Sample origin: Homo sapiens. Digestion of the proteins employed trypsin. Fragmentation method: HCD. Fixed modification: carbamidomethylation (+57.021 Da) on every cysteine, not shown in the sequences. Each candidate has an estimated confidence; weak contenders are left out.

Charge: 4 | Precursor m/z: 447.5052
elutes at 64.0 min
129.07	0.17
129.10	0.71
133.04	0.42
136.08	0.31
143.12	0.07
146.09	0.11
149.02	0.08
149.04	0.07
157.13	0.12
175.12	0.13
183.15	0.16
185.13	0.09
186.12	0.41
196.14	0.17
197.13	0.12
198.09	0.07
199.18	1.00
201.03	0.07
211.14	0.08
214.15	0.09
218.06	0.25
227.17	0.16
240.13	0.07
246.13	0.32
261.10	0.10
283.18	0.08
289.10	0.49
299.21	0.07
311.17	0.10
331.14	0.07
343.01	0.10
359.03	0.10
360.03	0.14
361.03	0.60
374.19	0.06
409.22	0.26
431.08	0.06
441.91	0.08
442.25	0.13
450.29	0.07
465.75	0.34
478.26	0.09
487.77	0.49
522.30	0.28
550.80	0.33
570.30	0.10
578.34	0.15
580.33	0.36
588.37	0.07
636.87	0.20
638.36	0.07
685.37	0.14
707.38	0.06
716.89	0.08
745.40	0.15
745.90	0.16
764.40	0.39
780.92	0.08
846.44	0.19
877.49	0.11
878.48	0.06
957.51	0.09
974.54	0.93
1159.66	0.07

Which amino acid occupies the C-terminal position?
Lysine, symbol K.

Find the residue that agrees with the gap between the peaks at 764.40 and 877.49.
For a gap of 113.09, the match is leucine or isoleucine (L/I), with residue mass 113.08.

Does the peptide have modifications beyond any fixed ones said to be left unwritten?
No, none.

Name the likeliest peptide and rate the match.
LIAGCIGKPLGEQFRK
Chance of being right: 99%

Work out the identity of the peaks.
y1-H2O 129.10, Imm-C(cam) 133.04, a2 199.18, b2 227.17, GKP internal 283.18, AGC internal 289.10, IGK internal 299.21, GCI internal 331.14, y12+++ 478.26, y8++ 487.77, y4 578.34, y10++ 580.33, y11++ 636.87, b7 685.37, y5 707.38, y12++ 716.89, y13++ 745.40, y13++ isotope 745.90, y6 764.40, y14++ 780.92, y7 877.49, y8-NH3 957.51, y8 974.54, y10 1159.66

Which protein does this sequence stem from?
Exportin-5 (XPO5, Q9HAV4), residues 1153 to 1168.